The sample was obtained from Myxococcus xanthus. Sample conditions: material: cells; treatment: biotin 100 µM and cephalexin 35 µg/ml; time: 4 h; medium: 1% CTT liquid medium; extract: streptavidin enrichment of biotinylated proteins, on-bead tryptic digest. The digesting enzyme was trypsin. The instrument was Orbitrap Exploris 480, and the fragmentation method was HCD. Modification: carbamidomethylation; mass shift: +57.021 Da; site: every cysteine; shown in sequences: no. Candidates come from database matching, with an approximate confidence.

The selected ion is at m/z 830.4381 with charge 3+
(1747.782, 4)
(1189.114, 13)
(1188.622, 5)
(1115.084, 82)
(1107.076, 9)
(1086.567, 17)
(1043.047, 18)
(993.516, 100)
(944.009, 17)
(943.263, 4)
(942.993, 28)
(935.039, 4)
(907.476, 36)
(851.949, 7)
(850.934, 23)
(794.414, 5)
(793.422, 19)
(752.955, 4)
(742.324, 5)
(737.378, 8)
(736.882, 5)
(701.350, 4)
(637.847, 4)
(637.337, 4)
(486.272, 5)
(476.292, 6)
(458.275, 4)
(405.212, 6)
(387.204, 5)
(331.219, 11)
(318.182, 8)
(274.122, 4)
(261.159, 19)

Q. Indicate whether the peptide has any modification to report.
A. No, nothing to report.

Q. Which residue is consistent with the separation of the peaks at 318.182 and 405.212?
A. The gap amounts to 87.030; the matching residue is serine (S) at residue mass 87.032.

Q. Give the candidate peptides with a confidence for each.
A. {"LFGSVTALDIAEAVAAEGQSIDRR": "confident"}

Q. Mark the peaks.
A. 261.16 b2 | 318.18 b3 | 331.22 y2 | 387.20 b4-H2O | 405.21 b4 | 486.27 b5-H2O | 701.35 y13^2+ | 736.88 y14^2+ | 737.38 y14^2+ 13C | 793.42 y15^2+ | 850.93 y16^2+ | 907.48 y17^2+ | 942.99 y18^2+ | 993.52 y19^2+ | 1043.05 y20^2+ | 1086.57 y21^2+ | 1115.08 y22^2+ | 1188.62 y23^2+ | 1189.11 y23^2+ 13C

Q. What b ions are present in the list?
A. b2, b3 and b4.

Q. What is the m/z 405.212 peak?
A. You are looking at b4 at m/z 405.212, which corresponds to the first 4 residues (LFGS), charge 1+.

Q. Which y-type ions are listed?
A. y2, y13, y14, y15, y16, y17, y18, y19, y20, y21, y22 and y23.

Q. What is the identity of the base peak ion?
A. At m/z 993.516 the ion is y19^2+, which denotes the last 19 residues (TALDIAEAVAAEGQSIDRR), charge 2+.